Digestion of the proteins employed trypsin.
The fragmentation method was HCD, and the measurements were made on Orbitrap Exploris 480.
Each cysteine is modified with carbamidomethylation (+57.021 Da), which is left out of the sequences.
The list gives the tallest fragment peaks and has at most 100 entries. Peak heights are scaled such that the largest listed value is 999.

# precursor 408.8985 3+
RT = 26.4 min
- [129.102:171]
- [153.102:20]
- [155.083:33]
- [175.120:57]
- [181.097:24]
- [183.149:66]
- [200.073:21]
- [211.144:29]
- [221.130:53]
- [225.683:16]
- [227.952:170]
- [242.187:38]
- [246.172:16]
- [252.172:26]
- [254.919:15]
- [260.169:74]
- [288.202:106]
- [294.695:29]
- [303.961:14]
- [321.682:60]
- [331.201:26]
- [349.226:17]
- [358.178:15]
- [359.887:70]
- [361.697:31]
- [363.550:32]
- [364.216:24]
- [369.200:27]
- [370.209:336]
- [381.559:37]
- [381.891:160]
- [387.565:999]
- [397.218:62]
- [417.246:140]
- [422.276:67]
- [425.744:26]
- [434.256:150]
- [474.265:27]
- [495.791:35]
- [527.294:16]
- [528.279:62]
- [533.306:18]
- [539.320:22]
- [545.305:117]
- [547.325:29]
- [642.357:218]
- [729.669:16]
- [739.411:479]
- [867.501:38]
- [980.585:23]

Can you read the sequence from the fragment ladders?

The precursor ion (m/z 408.8985, charge 3+) has a neutral mass of 1223.674 Da.

Start at 19.018 (water plus a proton) and follow the y series from the C-terminus:
y1 175.120: +156.102 = R
y2 288.202: +113.082 = L/I
y3 417.246: +129.044 = E
y4 545.305: +128.059 = Q
y5 642.357: +97.052 = P
y6 739.411: +97.054 = P
y7 867.501: +128.090 = K
y8 980.585: +113.084 = L/I
From: last y ion; to: whole peptide (MH+); difference: 244.10 = possibly M(+15.99) + P (order not shown)

So far the sequence reads [gap 244.10]LKPPQELR, with masses in place of the unread parts. I and L are not distinguished.

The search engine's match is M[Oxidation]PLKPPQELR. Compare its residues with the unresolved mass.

244.10 Da is M[Oxidation]P, whose residues add up to 244.088.
Total: 1223.670 Da calculated, 1223.674 Da from the precursor.

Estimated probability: 0.99
Peak identities: 175.12 y1, 181.10 b2-64, 183.15 internal PL-28, 211.14 internal PL, 242.19 internal LK, 288.20 y2, 321.68 y5^2, 358.18 b3, 359.89 y9^3, 361.70 y6-17^2, 370.21 y6^2, 387.57 precursor-64^3, 417.25 y3, 422.28 b4-64, 425.74 y7-17^2, 434.26 y7^2, 527.29 y4-18, 528.28 y4-17, 539.32 y9^2, 545.31 y4, 642.36 y5, 739.41 y6, 867.50 y7, 980.59 y8